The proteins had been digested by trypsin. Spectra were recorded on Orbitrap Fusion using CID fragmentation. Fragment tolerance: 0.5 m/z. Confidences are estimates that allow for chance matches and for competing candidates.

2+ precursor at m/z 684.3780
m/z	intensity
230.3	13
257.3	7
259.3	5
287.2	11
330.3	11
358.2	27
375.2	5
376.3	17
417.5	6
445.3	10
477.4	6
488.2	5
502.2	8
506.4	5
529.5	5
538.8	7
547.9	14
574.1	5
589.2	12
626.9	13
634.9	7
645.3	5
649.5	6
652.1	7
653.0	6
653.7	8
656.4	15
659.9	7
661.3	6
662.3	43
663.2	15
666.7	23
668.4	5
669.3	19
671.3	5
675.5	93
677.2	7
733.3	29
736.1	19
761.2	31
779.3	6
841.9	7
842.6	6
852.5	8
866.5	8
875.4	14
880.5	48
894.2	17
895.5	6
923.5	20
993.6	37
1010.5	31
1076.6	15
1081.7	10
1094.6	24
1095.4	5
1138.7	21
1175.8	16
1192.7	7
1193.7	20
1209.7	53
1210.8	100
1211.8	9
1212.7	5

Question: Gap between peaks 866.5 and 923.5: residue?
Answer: The residue mass of glycine (G) is 57.0, which matches the gap of 57.0.

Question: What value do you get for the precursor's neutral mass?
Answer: A neutral mass of 1366.741 Da follows from (m/z − 1.00728) × 2.

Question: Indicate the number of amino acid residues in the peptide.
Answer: 12 residues in total.

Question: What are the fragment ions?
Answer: {"precursor-H2O++": 675.5, "b8": 880.5, "b9": 993.6, "y10": 1010.5, "b7": 733.3, "b2": 358.2, "b10": 1094.6, "y9": 923.5, "b11": 1193.7, "b10-H2O": 1076.6, "b5": 589.2, "b1": 287.2, "a2": 330.3, "y11": 1081.7, "b3": 445.3, "y8": 866.5, "b4": 502.2, "a8": 852.5, "y2-NH3": 257.3, "y3": 375.2, "a1": 259.3}

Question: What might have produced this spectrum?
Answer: (tmt)-GASGSSGFLTVR
Confidence: high, 99%
Not ruled out: none